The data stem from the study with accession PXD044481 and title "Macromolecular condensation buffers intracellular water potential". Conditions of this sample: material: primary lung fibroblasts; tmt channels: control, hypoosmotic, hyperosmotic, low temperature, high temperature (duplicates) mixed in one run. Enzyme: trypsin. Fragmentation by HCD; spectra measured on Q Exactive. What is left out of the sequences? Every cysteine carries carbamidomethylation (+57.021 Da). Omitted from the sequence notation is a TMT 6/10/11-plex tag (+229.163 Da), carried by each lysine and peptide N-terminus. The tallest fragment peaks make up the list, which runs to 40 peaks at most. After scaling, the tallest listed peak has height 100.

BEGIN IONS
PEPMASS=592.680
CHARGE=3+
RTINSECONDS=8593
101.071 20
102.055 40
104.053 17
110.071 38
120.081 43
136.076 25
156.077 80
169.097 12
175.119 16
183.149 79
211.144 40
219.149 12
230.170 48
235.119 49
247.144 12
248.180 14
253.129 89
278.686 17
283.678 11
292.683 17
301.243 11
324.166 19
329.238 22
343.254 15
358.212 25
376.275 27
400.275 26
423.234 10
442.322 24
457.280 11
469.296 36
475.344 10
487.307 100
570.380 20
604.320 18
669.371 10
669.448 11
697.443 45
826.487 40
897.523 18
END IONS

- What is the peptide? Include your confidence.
  VASPLEAPIFVVAPH 99%

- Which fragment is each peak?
  487.307  b3
253.129  y2
156.077  y1
183.149  internal PL-CO
235.119  y2-H2O
230.170  tag ion
697.443  b5
120.081  immonium F
211.144  internal PL
102.055  immonium E
826.487  b6
110.071  immonium H
469.296  b3-H2O
400.275  b2
358.212  internal PIF
329.238  b1
324.166  y3
897.523  b7
169.097  internal AP
247.144  internal FV
219.149  internal FV-CO
457.280  internal PIFV
669.448  a5
301.243  a1
669.371  y6
423.234  y4

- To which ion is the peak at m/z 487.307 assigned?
  The peak at m/z 487.307 belongs to b3, i.e. the first 3 residues (VAS), charge 1+.

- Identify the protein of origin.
  Lysophosphatidylcholine acyltransferase 2 (Lpcat2, Q8BYI6), residues 132 to 146.